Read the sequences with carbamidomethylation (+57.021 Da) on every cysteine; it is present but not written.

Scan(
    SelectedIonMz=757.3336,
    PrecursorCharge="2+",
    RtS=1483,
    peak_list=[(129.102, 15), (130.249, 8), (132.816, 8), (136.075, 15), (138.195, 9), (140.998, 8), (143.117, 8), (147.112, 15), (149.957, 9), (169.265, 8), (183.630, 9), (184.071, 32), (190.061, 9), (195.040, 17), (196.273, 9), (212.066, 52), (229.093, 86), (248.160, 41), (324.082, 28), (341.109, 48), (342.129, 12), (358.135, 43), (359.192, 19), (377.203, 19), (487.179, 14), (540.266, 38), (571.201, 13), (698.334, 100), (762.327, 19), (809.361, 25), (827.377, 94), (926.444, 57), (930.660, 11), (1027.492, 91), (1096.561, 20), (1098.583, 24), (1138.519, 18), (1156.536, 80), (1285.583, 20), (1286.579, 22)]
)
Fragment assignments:
y1	147.11
y2	248.16
y3	377.20
y4	540.27
y6	698.33
y7	827.38
y8	926.44
y9	1027.49
y10	1156.54
y11	1285.58
b2	229.09
b3	358.14
b4	487.18
y1-H2O	129.10
y3-H2O	359.19
y7-H2O	809.36
y10-H2O	1138.52
b2-NH3	212.07
b3-NH3	341.11
b5-NH3	571.20
imm Y	136.08
y11 isotope	1286.58
First choice: NNEETVEGTYETK
Estimated confidence: firm
Modifications: none; Elemental formula: C62H96N16O28; Backbone bonds with an ion: 10 of 12; Taxon: Flavobacterium johnsoniae; Precursor neutral mass: 1512.653 Da

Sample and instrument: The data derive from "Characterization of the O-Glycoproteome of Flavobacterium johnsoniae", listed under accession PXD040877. This one is from Flavobacterium johnsoniae UW101. Recorded for this sample: strain: UW101; extract: SDS-PAGE gel bands, trypsin digest. Enzyme used for proteolysis: trypsin. Acquired on Orbitrap Fusion Lumos.